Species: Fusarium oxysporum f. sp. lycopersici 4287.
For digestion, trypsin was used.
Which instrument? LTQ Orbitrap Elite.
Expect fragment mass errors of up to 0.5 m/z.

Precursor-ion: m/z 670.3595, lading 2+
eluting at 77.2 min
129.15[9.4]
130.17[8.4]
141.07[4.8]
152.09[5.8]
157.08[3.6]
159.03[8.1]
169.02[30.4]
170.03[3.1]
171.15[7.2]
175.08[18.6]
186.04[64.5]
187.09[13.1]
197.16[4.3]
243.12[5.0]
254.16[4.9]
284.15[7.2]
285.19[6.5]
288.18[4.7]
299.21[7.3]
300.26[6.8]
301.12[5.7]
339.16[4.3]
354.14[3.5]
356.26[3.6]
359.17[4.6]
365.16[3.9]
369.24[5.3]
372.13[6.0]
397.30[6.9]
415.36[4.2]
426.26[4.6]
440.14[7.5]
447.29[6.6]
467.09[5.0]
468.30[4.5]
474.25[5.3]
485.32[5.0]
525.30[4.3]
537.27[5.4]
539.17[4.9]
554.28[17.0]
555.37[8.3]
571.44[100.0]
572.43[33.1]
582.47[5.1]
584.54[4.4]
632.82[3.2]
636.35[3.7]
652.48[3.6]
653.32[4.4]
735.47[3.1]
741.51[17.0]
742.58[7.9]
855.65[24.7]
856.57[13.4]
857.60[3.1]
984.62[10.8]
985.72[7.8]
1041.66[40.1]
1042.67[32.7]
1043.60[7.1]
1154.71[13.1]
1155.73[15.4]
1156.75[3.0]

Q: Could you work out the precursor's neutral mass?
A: Taking the proton mass 1.00728 off the m/z and then multiplying by 2 gives 1338.704 Da.

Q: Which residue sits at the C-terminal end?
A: Arginine [R].

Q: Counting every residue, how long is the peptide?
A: The peptide is 12 residues long.

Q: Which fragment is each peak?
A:
- 175.08: y1+ +R
- 288.18: y2+ +L
- 474.25: y3+ +W
- 571.44: y4+ +P
- 741.51: y6+ +AV
- 855.65: y7+ +N
- 984.62: y8+ +E
- 1041.66: y9+ +G
- 1154.71: y10+ +L
- 186.04: b2+ +GQ
- 299.21: b3+ +L
- 356.26: b4+ +G
- 485.32: b5+ +E
- 554.28: y4-NH3+
- 169.02: b2-NH3+
- 339.16: b4-NH3+
- 653.32: b7-NH3+
- 159.03: immonium W
- 555.37: y4-NH3+ 13C
- 572.43: y4+ 13C
- 742.58: y6+ 13C
- 856.57: y7+ 13C
- 985.72: y8+ 13C
- 1042.67: y9+ 13C

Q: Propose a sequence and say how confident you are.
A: GQLGENAVPWLR - almost certain